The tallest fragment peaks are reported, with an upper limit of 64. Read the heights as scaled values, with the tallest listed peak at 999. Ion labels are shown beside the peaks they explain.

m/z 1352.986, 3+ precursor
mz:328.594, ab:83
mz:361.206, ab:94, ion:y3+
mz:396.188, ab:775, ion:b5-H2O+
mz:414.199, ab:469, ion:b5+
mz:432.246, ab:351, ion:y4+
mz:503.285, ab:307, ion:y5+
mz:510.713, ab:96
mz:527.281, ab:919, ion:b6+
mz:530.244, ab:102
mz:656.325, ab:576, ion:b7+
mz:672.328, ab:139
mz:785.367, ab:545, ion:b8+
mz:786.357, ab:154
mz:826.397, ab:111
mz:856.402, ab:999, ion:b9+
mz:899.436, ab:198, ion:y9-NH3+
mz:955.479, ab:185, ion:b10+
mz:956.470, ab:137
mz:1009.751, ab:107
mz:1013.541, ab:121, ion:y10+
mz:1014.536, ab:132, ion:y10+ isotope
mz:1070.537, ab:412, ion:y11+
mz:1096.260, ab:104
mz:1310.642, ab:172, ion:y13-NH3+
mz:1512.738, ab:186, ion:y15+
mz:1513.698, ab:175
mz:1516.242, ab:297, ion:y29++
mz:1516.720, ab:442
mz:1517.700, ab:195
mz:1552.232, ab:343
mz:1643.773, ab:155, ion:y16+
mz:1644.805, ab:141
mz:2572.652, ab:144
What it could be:
* (+42.01)-AAATGLEEAVAPMGALC(+57.02)GLVQDFVMGQQEGPADQVAADVK 90%
Chemical formula: C173H278N46O60S3
Matched intensity: 74%
Bond coverage: 14 of 39
Protein match: MMS19 nucleotide excision repair protein homolog (Mms19, Q9D071)
Organism: Mus musculus
Observed mass: 4055.936 Da
Residues the ladder does not order: A1-G5, P12-V24, G26-E29, P31-V35, D38-K40

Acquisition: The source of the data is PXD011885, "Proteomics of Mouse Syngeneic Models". Taxonomy: Mus musculus. The proteins had been digested by trypsin. MS/MS on Q Exactive, fragmentation by HCD.